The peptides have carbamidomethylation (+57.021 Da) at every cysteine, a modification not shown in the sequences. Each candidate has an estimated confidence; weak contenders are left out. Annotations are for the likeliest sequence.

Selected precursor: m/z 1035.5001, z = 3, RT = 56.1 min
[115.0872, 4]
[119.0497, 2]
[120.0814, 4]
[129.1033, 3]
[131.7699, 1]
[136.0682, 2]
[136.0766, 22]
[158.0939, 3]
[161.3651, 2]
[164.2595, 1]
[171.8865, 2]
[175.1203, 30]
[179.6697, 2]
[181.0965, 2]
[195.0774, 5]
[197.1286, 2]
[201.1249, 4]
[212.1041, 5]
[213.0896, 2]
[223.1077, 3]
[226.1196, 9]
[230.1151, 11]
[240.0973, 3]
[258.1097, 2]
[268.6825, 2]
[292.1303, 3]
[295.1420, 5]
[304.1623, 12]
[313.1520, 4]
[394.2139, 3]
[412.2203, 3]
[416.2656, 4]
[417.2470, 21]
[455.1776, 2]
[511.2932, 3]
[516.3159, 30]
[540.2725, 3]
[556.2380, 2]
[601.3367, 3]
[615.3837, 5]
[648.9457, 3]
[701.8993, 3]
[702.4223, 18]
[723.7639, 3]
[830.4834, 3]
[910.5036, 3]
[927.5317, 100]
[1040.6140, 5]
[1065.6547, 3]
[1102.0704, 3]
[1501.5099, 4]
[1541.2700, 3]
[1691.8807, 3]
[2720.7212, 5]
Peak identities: y1 +R at 175.1203; y2 +E at 304.1623; y3 +L at 417.2470; y4 +V at 516.3159; y5 +V at 615.3837; y6 +S at 702.4223; y7 +Q at 830.4834; y8 +P at 927.5317; y9 +L at 1040.6140; b2 +TQ at 230.1151; y1-NH3 at 158.0939; y8-NH3 at 910.5036; b2-H2O at 212.1041; b2-NH3 at 213.0896; int SL at 201.1249; int PQ at 226.1196; int QE-H2O at 240.0973; int QE at 258.1097; int YQ at 292.1303; int PQS-H2O at 295.1420; int PQS at 313.1520; int PQSV at 412.2203; int PQSVV at 511.2932; imm(F) at 120.0814; imm(Y) at 136.0766
Best hit: TQLDDLETFAYQEGSYDSLPQSVVLER with an M+1 precursor
Probability: 0.85
Neutral mass: 3103.478 Da (M+1 peak)

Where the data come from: Derived from Homo sapiens. Proteolysis was carried out with trypsin. Frag. method: HCD.